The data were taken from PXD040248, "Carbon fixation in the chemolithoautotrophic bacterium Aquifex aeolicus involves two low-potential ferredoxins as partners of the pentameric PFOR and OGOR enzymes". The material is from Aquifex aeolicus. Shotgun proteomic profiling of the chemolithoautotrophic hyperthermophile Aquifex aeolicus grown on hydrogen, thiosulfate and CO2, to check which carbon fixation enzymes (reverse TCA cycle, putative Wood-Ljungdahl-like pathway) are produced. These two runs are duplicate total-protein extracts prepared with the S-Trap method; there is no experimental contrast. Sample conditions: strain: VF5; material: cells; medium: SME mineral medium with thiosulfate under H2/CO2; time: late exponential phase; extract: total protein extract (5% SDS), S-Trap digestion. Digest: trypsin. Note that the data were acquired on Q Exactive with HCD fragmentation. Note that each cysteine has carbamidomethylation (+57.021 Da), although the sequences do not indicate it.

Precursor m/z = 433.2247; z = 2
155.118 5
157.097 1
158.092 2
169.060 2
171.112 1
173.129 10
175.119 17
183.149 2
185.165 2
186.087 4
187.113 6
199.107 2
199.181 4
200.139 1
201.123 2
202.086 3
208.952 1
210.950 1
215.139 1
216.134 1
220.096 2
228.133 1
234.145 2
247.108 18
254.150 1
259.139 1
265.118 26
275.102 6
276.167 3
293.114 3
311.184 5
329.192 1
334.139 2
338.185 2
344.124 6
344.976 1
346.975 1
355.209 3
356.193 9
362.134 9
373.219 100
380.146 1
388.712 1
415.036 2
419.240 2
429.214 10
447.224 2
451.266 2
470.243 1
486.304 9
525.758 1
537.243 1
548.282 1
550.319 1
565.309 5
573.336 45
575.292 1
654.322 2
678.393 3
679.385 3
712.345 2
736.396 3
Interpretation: EYSIPTR
Confidence: very strong, 99%
Runners-up: none
Chemical formula: C38H60N10O13
Precursor error: +0.8 ppm
Backbone bonds with an ion: 6 of 6
Protein match: Ferredoxin oxidoreductase beta subunit (forB2, O67230)
Location: 242-248
Observed mass: 864.435 Da
Residues whose order the peaks leave open: none
Peak labels:
158.092  y1-NH3
171.112  int PT-CO
173.129  int SI-CO
175.119  y1
199.107  int PT
201.123  int SI
259.139  y2-NH3
265.118  a2
275.102  b2-H2O
276.167  y2
293.114  b2
355.209  y3-H2O
356.193  y3-NH3
362.134  b3-H2O
373.219  y3
380.146  b3
486.304  y4
573.336  y5
736.396  y6